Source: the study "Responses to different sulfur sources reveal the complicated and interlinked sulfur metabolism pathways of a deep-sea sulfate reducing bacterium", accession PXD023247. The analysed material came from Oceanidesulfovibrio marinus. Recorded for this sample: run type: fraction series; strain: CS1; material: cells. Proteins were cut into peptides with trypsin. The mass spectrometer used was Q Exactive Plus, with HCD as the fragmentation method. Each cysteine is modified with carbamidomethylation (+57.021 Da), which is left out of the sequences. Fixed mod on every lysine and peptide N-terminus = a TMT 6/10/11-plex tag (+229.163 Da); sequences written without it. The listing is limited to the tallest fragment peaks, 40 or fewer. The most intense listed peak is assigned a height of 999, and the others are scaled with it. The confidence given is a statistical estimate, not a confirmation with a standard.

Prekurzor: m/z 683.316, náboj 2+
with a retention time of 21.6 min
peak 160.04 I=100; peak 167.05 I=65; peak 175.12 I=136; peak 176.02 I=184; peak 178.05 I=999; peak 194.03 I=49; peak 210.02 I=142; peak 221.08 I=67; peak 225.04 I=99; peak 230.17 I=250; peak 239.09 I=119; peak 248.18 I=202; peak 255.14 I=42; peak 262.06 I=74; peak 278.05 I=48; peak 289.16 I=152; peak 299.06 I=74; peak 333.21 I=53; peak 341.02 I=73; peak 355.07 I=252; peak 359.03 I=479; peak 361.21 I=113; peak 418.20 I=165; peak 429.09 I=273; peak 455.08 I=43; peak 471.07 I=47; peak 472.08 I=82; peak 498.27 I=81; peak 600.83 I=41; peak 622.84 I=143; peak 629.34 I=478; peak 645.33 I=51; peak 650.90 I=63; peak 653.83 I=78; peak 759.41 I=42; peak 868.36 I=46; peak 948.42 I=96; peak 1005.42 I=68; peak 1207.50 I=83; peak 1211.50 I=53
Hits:
1) MHMFGDENR | very strong
Formula: C54[13C]4H89N16[15N]O17S2
Theoretical neutral mass: 1364.6168 Da
Backbone bonds with an ion: 5 of 8
Order taken from the database: M3-D6
Fragment assignments:
mz,ion
230.17,whole tag
418.20,y3
289.16,y2
175.12,y1
361.21,b1
948.42,b6
498.27,b2
1005.42,y8
333.21,a1
868.36,y7